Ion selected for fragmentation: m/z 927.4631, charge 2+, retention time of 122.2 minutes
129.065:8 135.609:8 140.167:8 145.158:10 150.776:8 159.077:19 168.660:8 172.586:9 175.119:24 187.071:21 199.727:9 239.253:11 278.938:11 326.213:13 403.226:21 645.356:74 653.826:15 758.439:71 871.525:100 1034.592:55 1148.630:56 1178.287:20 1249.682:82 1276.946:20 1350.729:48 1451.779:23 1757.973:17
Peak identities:
m/z 159.08: a2
m/z 175.12: y1
m/z 187.07: b2
m/z 403.23: y3
m/z 645.36: y5
m/z 758.44: y6
m/z 871.53: y7
m/z 1034.59: y8
m/z 1148.63: y9
m/z 1249.68: y10
m/z 1350.73: y11
m/z 1451.78: y12
First choice: GEESTTTNYLIELIDR
Match confidence: confident
Mods: none | Monoisotopic mass: 1852.9054 Da | Precursor mass error: +3.3 ppm | Bond coverage: 11 of 15 | Protein: Disintegrin and metalloproteinase domain-containing protein 17 (Adam17, Q9Z0F8) | Protein positions: 242-257 | Measured neutral mass: 1852.912 Da | Order taken from the database: G1-E2, E3-S4, E12-L13, I14-D15

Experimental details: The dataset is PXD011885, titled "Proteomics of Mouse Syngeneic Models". The sample was sourced from Mus musculus. Ten commonly used mouse syngeneic tumor models were characterised by proteomics, alongside genomics and transcriptomics, to compare them with human tumors for immuno-oncology model selection. Cells grown in vitro and tumors grown in immunocompetent strain-matched mice were split into membrane-enriched and soluble fractions. These runs are membrane fractions, one per model. The protease used was trypsin. The measurements used Q Exactive as the mass spectrometer and HCD for fragmentation.